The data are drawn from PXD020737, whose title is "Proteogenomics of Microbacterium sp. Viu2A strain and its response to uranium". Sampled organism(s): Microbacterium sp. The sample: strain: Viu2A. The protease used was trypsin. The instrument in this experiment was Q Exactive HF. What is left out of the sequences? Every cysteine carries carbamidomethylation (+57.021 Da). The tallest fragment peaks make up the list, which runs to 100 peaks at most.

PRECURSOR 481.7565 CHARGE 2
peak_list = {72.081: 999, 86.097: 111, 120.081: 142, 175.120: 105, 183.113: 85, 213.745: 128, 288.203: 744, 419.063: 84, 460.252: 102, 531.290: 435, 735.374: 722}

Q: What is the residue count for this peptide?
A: 10 amino acid residues.

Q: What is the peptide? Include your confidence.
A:
1) AGVGFAGDLR 0.99

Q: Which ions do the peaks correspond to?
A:
72.081 → imm. V
86.097 → imm. L/I
120.081 → imm. F
175.120 → y1
288.203 → y2
460.252 → y4
531.290 → y5
735.374 → y7